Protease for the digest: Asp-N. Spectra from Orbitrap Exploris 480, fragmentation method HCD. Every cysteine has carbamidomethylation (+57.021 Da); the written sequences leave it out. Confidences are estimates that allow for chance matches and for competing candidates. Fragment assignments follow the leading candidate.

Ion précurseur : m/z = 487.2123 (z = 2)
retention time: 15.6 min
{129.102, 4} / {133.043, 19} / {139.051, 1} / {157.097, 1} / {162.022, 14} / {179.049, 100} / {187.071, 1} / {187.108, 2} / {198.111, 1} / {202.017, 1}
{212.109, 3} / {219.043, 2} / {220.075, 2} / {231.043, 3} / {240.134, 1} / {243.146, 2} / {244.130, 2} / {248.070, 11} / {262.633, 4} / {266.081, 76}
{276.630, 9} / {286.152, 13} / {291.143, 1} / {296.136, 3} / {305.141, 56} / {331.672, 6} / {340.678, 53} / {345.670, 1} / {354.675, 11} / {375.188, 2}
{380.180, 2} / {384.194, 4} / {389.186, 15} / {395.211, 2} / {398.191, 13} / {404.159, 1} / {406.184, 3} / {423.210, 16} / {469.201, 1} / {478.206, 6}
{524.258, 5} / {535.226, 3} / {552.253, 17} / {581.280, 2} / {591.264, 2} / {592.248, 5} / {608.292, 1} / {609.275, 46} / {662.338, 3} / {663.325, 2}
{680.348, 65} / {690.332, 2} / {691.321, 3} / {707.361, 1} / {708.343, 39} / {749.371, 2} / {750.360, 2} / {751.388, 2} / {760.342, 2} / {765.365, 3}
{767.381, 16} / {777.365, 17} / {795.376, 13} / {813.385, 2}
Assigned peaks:
179.05,y1
266.08,y2
286.15,b2
423.21,b3
552.25,b4
276.63,b4++
609.28,b5
305.14,b5++
708.34,b6
354.68,b6++
795.38,b7
398.19,b7++
248.07,y2-H2O
404.16,y4-H2O
406.18,b3-NH3
535.23,b4-NH3
591.26,b5-H2O
592.25,b5-NH3
296.14,b5-H2O++
690.33,b6-H2O
691.32,b6-NH3
345.67,b6-H2O++
777.37,b7-H2O
389.19,b7-H2O++
395.21,a3
524.26,a4
581.28,a5
680.35,a6
767.38,a7
478.21,parent-H2O++
129.10,internal-GV-CO
157.10,internal-GV
187.07,internal-EG
187.11,internal-VS
244.13,internal-GVS
133.04,imm(C(cam))
Potential peptides:
* (ac)-SRHEGVSC (confidence 0.99)
Modifications: acetylation on the N-terminus; Molecular formula: C37H60N14O15S; Calculated monoisotopic mass: 972.4083 Da; Mass error: +1.8 ppm; Explained intensity: 83%; Cleavages seen: 6 of 7